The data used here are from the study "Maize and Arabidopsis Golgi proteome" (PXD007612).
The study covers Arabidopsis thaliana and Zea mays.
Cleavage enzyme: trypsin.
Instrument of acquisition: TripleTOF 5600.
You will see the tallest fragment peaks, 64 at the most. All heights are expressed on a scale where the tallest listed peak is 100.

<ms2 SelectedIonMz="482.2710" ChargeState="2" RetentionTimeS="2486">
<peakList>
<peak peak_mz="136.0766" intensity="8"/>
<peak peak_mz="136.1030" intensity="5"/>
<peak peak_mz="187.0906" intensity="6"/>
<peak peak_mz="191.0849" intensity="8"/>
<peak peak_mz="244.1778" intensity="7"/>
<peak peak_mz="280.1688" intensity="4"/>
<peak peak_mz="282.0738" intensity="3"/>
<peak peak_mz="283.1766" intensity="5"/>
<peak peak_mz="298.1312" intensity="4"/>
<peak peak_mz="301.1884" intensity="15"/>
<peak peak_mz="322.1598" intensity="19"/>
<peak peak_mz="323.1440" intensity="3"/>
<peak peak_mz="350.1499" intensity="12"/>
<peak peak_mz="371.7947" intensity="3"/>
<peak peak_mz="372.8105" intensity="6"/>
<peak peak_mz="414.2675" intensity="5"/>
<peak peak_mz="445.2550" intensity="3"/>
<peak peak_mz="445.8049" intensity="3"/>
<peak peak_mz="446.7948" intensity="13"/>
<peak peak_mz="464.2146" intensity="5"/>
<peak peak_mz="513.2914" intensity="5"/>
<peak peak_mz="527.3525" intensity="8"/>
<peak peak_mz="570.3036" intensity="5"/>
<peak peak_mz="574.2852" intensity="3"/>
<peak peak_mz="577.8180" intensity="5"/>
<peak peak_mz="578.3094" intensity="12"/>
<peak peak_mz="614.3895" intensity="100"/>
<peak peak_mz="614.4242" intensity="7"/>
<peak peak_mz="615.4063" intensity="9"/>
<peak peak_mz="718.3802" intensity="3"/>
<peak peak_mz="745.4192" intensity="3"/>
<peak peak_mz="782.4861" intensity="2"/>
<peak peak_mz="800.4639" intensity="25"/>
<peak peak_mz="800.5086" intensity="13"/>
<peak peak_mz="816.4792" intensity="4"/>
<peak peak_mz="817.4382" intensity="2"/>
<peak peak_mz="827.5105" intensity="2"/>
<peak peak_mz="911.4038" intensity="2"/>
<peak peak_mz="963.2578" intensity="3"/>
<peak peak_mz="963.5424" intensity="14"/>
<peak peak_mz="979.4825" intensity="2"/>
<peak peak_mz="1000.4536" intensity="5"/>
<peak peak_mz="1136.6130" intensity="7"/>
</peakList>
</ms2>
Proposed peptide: YWSLLGPK - 99%
PTMs: none
Theoretical neutral mass: 962.5226 Da
Bonds covered: 6 of 7
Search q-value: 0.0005
Residues whose order the peaks leave open: G6-P7
Fragment annotation: Imm-Y = 136.0766; y3-H2O = 283.1766; y3 = 301.1884; a2 = 322.1598; b2 = 350.1499; y4 = 414.2675; y5 = 527.3525; y6 = 614.3895; y7 = 800.4639; b7 = 817.4382; precursor = 963.5424